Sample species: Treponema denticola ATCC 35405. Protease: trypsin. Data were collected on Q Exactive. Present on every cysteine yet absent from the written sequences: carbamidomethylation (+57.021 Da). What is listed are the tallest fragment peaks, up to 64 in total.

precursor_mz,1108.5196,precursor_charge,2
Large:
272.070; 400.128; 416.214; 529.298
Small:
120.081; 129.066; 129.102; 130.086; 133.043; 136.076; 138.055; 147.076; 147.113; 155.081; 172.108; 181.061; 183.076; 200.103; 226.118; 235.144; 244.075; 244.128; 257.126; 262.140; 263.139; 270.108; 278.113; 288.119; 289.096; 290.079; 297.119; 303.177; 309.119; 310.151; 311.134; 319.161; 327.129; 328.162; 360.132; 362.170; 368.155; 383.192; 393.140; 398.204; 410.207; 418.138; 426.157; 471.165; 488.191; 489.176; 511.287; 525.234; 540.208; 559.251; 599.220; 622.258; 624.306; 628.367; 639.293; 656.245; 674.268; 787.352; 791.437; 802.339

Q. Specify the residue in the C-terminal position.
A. Lysine (K)

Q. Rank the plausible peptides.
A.
- ECQAQGINYDFVYVIPGDK | confident

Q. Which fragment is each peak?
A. 147.113 y1, 262.140 y2, 319.161 y3, 416.214 y4, 529.298 y5, 628.367 y6, 791.437 y7, 290.079 b2, 418.138 b3, 489.176 b4, 129.102 y1-H2O, 130.086 y1-NH3, 244.128 y2-H2O, 398.204 y4-H2O, 511.287 y5-H2O, 272.070 b2-H2O, 400.128 b3-H2O, 471.165 b4-H2O, 599.220 b5-H2O, 656.245 b6-H2O, 155.081 PG internal, 172.108 QA-CO internal, 200.103 QA internal, 235.144 VY-CO internal, 257.126 AQG internal, 263.139 VY internal, 270.108 PGD internal, 278.113 NY internal, 289.096 CQ internal, 328.162 QAQ internal, 360.132 CQA internal, 362.170 DFV internal, 383.192 IPGD internal, 393.140 NYD internal, 410.207 FVY internal, 488.191 CQAQ internal, 525.234 YDFV internal, 540.208 NYDF internal, 120.081 immonium F, 133.043 immonium C(cam), 136.076 immonium Y

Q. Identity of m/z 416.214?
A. Identity of m/z 416.214: y4 - the last 4 residues (PGDK), charge 1+.